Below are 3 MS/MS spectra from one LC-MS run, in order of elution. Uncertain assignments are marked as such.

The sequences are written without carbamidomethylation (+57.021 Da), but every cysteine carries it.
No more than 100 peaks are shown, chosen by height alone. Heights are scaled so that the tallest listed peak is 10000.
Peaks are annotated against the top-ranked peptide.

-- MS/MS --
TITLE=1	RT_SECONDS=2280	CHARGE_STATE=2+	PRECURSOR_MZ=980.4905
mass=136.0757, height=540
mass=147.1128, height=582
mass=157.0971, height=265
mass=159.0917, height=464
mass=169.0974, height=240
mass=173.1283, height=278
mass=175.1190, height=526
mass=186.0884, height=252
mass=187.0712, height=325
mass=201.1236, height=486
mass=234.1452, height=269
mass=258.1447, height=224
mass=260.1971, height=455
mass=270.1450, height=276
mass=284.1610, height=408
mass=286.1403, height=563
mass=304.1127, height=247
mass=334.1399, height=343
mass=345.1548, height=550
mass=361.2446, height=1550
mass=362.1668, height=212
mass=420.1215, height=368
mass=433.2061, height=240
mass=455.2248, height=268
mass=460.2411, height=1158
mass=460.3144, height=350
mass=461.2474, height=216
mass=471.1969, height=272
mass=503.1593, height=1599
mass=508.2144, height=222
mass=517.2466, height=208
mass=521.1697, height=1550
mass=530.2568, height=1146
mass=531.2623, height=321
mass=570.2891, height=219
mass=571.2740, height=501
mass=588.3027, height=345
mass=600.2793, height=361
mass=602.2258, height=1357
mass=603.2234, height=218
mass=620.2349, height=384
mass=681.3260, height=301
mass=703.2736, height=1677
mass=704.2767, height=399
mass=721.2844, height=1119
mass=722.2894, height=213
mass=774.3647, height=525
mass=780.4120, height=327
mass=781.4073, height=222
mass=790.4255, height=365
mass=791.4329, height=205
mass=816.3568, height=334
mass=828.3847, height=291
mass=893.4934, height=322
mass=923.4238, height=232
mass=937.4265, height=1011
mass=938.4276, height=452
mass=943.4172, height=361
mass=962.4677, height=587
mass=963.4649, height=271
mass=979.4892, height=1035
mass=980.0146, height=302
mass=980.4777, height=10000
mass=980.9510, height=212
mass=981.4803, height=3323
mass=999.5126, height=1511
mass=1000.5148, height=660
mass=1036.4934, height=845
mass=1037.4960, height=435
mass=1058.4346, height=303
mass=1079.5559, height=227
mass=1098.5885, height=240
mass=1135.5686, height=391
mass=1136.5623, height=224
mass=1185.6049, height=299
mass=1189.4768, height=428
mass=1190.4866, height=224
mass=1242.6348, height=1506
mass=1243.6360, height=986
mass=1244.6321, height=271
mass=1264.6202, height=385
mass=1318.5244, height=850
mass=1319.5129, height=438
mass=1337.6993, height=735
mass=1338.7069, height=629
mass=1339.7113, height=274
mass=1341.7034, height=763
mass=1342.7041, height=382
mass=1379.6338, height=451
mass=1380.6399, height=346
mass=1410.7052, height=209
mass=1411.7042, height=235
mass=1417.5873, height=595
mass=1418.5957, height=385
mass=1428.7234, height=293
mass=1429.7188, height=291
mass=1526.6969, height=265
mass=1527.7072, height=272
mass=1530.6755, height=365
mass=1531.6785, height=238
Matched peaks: y1 +R at 175.1190, y8 at 999.5126, y9 +V at 1098.5885, y10 +S at 1185.6049, y11 +G at 1242.6348, y12 +V at 1341.7034, b2 +TV at 201.1236, b6-H2O at 600.2793, b14-H2O at 1410.7052, a2 at 173.1283, y8 13C at 1000.5148, y11 13C at 1243.6360, y11 13C2 at 1244.6321, y12 13C at 1342.7041, b14-H2O 13C at 1411.7042
Interpretation: TVCSGLVGSVPLEELQDR picked at isotope +1 (prob. 99%)
Calculated monoisotopic mass: 1957.9779 Da | Matched intensity: 14% | Backbone bonds with an ion: 7 of 17 | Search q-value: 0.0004

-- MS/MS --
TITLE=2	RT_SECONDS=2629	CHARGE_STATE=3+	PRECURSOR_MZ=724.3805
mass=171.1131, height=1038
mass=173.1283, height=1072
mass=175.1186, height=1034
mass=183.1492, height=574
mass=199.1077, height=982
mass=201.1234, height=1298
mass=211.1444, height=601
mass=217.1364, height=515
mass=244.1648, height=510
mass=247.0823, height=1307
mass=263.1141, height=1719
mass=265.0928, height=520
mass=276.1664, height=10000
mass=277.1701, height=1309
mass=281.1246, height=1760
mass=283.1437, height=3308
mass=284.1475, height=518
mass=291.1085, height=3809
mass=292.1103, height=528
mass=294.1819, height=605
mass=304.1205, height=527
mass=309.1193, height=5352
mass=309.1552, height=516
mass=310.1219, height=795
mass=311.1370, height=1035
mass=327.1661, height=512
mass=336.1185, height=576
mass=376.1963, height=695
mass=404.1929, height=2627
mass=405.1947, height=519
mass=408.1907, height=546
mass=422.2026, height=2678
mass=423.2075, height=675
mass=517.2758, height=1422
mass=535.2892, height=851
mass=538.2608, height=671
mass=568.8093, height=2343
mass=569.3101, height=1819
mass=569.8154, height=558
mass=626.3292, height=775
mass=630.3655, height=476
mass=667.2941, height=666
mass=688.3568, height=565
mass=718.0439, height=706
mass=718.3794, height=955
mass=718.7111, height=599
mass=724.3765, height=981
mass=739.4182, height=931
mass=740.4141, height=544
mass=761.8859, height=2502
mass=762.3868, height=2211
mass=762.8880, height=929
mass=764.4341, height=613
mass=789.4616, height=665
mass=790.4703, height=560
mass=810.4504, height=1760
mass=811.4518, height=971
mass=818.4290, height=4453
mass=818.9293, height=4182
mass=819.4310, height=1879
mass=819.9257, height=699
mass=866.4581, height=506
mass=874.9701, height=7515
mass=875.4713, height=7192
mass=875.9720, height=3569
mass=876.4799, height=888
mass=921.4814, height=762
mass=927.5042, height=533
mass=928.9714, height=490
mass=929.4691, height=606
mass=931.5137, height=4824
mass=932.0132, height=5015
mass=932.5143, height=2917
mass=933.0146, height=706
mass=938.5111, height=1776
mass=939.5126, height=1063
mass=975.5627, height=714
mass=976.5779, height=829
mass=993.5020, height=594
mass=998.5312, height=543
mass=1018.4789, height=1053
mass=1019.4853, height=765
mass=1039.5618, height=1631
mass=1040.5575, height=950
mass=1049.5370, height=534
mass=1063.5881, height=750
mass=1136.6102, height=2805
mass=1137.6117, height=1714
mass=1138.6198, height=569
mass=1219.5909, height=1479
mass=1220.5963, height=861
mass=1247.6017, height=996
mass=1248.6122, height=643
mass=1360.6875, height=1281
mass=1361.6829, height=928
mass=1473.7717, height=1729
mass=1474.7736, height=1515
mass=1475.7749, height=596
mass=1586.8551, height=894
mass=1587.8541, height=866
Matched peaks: y1 +R at 175.1186, y7 at 1018.4789, y14 2+ at 928.9714, b2 +SI at 201.1234, a2 at 173.1283, precursor-H2O 3+ at 718.0439, precursor-H2O 3+ 13C at 718.3794, precursor-H2O 3+ 13C2 at 718.7111, y14 2+ 13C at 929.4691, y7 13C at 1019.4853
Interpretation: SILPLLEEKEPCYIFYR picked at isotope +1 (prob. 40%)

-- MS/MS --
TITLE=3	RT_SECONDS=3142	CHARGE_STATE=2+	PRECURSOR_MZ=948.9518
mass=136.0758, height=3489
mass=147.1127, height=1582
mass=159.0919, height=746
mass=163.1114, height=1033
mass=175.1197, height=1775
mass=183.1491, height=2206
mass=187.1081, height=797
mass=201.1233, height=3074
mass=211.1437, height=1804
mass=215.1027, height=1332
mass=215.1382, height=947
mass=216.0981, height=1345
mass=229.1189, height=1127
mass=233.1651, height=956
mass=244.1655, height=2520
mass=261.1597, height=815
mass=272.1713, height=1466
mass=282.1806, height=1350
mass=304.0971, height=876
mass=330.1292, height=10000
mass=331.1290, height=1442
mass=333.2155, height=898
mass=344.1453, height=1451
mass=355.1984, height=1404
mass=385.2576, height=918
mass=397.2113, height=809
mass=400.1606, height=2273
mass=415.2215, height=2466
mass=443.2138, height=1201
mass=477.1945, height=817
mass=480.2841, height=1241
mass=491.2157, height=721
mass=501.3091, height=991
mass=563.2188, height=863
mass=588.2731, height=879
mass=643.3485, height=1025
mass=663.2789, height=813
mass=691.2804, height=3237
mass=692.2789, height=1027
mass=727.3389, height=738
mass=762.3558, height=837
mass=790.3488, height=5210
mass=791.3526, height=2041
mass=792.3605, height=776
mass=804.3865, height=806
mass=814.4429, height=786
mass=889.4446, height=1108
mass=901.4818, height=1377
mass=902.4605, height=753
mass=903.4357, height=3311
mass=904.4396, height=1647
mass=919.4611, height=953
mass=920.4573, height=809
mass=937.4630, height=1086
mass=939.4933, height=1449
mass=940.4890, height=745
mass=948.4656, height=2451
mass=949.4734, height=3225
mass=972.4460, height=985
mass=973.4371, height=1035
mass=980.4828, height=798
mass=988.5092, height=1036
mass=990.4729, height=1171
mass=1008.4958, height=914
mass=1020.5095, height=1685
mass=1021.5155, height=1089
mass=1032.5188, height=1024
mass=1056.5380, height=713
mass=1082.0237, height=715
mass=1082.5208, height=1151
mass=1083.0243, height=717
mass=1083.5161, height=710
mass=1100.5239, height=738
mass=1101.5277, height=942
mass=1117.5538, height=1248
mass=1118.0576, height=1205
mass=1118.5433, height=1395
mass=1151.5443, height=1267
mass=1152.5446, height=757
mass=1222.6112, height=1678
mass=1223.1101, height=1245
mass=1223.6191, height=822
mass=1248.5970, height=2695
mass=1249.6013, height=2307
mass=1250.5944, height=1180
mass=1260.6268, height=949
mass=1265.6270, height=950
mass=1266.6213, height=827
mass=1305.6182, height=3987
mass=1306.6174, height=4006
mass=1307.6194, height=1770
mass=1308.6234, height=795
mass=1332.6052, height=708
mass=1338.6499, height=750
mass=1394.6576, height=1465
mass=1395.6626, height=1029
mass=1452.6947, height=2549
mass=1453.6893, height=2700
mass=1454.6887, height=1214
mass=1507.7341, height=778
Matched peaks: y1 +K at 147.1127, y3 +SV at 333.2155, y4 +F at 480.2841, y5 +Y at 643.3485, y7 +EF at 919.4611, y8 +T at 1020.5095, y9 +M at 1151.5443, y10 +P at 1248.5970, y11 +G at 1305.6182, y12 +F at 1452.6947, b2 +VD at 215.1027, b3 +D at 330.1292, b4 +I at 443.2138, a2 at 187.1081, a4 at 415.2215, int. DDI at 344.1453, int. DDIF at 491.2157, immonium Y at 136.0758, b3 13C at 331.1290, y7 13C at 920.4573, y8 13C at 1021.5155, y9 13C at 1152.5446, y10 13C at 1249.6013, y10 13C2 at 1250.5944, y11 13C at 1306.6174, y11 13C2 at 1307.6194, y11 13C3 at 1308.6234, y12 13C at 1453.6893, y12 13C2 at 1454.6887
Interpretation: VDDIFGPMTEFYFSVK picked at isotope +2 (prob. 99%)
Calculated monoisotopic mass: 1893.8859 Da | Matched intensity: 38% | Backbone bonds with an ion: 12 of 15 | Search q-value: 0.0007

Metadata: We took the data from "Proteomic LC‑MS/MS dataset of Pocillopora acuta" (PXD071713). The sample was obtained from Pocillopora acuta. Experimental condition: material: whole larvae (pool of 10); time: stage 4 settler. Proteolytic enzyme: trypsin. Instrument: Q Exactive HF, HCD.